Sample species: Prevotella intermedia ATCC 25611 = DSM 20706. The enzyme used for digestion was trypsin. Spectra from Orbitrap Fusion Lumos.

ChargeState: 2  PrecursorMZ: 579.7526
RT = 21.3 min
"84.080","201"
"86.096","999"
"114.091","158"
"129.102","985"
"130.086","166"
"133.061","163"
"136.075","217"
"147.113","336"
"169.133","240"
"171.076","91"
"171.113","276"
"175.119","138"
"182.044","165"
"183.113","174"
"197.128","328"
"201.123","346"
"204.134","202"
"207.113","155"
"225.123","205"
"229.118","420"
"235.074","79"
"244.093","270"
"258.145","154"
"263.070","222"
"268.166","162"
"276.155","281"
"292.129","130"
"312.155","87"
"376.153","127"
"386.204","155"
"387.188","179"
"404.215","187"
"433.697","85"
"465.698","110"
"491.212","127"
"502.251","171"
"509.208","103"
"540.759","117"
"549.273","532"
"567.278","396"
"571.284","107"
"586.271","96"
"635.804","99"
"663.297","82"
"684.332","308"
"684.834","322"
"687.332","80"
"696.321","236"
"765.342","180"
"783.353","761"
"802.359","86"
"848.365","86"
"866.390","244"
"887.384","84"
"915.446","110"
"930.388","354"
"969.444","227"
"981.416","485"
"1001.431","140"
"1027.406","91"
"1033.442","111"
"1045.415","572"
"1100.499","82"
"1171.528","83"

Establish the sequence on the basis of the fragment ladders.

Precursor m/z 579.7526 at 2+ works out to 1157.491 Da neutral mass.

y series, reading in from the C-terminus, initial value water plus a proton (19.018):
y1 147.113: +128.095 = K
y2 276.155: +129.042 = E
y3 404.215: +128.060 = Q
y4 567.278: +163.063 = Y
y5 696.321: +129.043 = E
y6 783.353: +87.032 = S
y7 930.388: +147.035 = M(+15.99)
y8 1045.415: +115.027 = D
Step from the last y ion to MH+: 113.08 = L/I

b ladder from the N-terminus, baseline proton = 1.007:
b2 229.118: +228.111 = maybe D + L/I, or E + V, or M + P; order not shown
b3 376.153: +147.035 = M(+15.99)

matched_peptide = IDM[Oxidation]SEYQEK; calculated_mass = 1157.491 Da. The masses do not tell L from I, so that choice is not read from the ladders.

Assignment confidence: 0.99
Fragment annotation: 86.10 (immonium L/I), 129.10 (y1-H2O), 783.35 (y6), 1045.42 (y8), 549.27 (y4-H2O), 981.42 (y8-CH4SO), 229.12 (b2), 567.28 (y4), 930.39 (y7), 201.12 (a2), 147.11 (y1), 276.16 (y2), 866.39 (y7-CH4SO), 696.32 (y5), 263.07 (int(DM[Oxidation])), 136.08 (immonium Y), 84.08 (immonium K-NH3), 404.22 (y3), 765.34 (y6-H2O), 387.19 (y3-NH3), 130.09 (y1-NH3), 386.20 (y3-H2O), 258.15 (y2-H2O), 292.13 (int(YQ)), 376.15 (b3), 465.70 (y7²⁺), 1027.41 (y8-H2O), 312.16 (b3-CH4SO), 433.70 (y7-CH4SO²⁺), 235.07 (int(M[Oxidation]S))